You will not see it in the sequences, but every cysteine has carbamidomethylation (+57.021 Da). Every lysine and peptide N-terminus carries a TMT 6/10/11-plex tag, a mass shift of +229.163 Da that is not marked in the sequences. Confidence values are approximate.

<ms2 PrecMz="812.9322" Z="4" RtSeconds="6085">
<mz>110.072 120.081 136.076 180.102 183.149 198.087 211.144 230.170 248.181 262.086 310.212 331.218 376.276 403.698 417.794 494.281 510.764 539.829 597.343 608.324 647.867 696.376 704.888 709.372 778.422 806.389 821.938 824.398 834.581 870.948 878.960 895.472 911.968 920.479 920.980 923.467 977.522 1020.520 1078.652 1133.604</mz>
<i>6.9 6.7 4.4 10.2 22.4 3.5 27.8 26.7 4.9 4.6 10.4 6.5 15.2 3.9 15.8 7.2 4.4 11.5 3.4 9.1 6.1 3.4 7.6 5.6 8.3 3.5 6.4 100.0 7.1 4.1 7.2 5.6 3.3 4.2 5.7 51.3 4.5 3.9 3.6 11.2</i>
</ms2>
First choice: TYNTDVPLVLM(+15.99)NSFNTDEDTKK
Confidence in the match: 99%
Molecular formula: C134[13C]12H233N30[15N]3O47S
Precursor error: +3.3 ppm
Matched intensity: 88%
Cleavages seen: 17 of 21
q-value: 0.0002
Protein: UTP--glucose-1-phosphate uridylyltransferase (UGP2, Q16851)
Measured neutral mass: 3247.700 Da
Residues whose order the peaks leave open: V9-M11, E18-D19, T20-K21
Peaks accounted for:
* 120.081 = immonium F
* 136.076 = immonium Y
* 183.149 = internal PL-28
* 211.144 = internal PL
* 230.170 = cleaved tag
* 262.086 = internal M(+15.99)N
* 310.212 = internal VPL
* 331.218 = b1
* 376.276 = y1
* 417.794 = y3(2+)
* 494.281 = b2
* 539.829 = y5(2+)
* 597.343 = y6(2+)
* 608.324 = b3
* 647.867 = y7(2+)
* 696.376 = y8-17(2+)
* 704.888 = y8(2+)
* 709.372 = b4
* 778.422 = y9(2+)
* 806.389 = b5-18
* 821.938 = y10(2+)
* 824.398 = b5
* 834.581 = y3
* 878.960 = y11(2+)
* 895.472 = a6
* 923.467 = b6
* 1020.520 = b7
* 1078.652 = y5
* 1133.604 = b8

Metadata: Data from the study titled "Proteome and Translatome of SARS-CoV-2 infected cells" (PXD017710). Biological source: Homo sapiens. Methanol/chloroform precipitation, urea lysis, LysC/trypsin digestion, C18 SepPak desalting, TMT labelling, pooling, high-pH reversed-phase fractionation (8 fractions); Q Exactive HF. Proteolytic enzyme: trypsin. The instrument was Q Exactive HF, and the fragmentation method was HCD.